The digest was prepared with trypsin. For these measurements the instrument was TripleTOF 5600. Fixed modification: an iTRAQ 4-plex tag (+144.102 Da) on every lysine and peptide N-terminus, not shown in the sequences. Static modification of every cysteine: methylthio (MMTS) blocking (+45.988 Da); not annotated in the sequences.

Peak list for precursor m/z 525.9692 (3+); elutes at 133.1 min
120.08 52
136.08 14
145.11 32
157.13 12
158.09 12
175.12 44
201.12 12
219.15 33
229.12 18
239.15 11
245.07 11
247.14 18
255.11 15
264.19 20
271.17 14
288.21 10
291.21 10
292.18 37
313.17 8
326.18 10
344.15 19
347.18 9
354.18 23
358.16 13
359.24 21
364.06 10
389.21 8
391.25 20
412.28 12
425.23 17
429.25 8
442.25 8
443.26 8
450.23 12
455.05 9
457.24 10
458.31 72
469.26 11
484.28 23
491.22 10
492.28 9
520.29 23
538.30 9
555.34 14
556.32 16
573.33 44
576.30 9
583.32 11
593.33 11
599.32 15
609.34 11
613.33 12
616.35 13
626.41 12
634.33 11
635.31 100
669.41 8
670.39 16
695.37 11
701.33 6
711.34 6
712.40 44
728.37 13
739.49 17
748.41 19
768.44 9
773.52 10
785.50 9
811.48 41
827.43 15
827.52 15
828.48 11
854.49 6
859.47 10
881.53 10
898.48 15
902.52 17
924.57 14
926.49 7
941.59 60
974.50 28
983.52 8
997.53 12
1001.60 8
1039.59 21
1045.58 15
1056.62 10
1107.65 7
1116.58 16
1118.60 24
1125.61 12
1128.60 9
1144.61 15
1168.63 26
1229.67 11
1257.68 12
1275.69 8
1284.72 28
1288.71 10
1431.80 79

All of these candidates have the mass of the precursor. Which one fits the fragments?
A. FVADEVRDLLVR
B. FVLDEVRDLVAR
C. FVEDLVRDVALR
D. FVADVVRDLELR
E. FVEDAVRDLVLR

FVEDLVRDVALR, choice C.

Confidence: 0.99
Peak annotations: {"b4": 635.31, "y4": 458.31, "y8": 941.59, "imm F": 120.08, "y5": 573.33, "y1": 175.12, "y6-NH3": 712.40, "y7-NH3": 811.48, "b1": 292.18, "intact tag": 145.11, "y11": 1284.72, "y10-NH3": 1168.63, "b8": 1118.60, "b3": 520.29, "y3": 359.24, "y9-NH3": 1039.59, "b2": 391.25, "a1": 264.19, "internal VED": 344.15, "b5": 748.41, "internal VE": 229.12, "y5-NH3": 556.32, "y8-NH3": 924.57, "internal EDL": 358.16, "y1-NH3": 158.09, "b9^2": 609.34, "y10^2": 593.33, "y9": 1056.62, "b10": 1288.71, "y2": 288.21}